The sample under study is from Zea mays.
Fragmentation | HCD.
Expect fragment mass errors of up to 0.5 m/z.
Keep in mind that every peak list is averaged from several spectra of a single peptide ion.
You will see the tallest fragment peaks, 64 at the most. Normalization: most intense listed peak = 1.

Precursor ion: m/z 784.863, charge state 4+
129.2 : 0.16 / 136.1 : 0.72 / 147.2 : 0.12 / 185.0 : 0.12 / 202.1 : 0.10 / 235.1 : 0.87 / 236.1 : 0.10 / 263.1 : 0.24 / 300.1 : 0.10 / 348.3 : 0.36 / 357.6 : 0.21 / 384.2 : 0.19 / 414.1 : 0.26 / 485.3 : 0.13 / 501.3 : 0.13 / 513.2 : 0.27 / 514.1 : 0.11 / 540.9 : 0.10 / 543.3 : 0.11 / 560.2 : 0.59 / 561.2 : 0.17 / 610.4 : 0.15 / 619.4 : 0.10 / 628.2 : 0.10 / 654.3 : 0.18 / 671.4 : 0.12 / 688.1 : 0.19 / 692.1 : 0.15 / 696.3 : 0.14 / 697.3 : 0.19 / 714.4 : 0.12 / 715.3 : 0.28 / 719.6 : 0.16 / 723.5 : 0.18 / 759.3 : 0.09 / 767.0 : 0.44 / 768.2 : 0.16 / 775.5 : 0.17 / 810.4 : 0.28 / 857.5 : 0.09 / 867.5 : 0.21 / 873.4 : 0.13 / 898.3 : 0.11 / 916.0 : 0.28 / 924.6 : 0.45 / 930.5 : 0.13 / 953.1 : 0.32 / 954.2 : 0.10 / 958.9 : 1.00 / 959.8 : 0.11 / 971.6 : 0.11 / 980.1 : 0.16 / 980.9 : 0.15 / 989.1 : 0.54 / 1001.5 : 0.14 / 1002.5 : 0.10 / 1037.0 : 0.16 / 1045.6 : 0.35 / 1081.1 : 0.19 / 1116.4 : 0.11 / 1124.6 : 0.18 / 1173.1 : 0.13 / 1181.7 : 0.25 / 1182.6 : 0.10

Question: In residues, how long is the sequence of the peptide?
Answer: The peptide has 29 residues.

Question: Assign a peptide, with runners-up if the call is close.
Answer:
1. YVPSDNVNSALENNSSAEEDKNAKPDNSK, probability 0.99

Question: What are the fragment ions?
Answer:
- y27+++, 958.9
- a2, 235.1
- imm Y, 136.1
- y5, 560.2
- y18++, 989.1
- y17++, 924.6
- y14++, 767.0
- y3, 348.3
- y19++, 1045.6
- y15++, 810.4
- y22++, 1181.7
- b2, 263.1
- y16++, 867.5
- y20++, 1081.1
- y12++ or y6, 688.1
- y13++, 723.5
- y21++, 1124.6
- y5 M+1, 561.2
- y9, 1001.5
- y9++, 501.3
- y8, 873.4
- y6-NH3, 671.4
- y1, 147.2
- y10, 1116.4
- y5-NH3, 543.3
- y9 M+1, 1002.5
- y7, 759.3

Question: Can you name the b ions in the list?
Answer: b2.

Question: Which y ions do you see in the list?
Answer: y1, y3, y5, y7, y8, y9, y10, y13, y14, y15, y16, y17, y18, y19, y20, y21, y22 and y27.

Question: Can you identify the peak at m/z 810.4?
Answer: m/z 810.4 is assigned as y15++, that is, the last 15 residues (SSAEEDKNAKPDNSK), charge 2+.

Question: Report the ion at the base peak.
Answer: m/z 958.9 is labelled y27+++, which refers to the last 27 residues (PSDNVNSALENNSSAEEDKNAKPDNSK), charge 3+.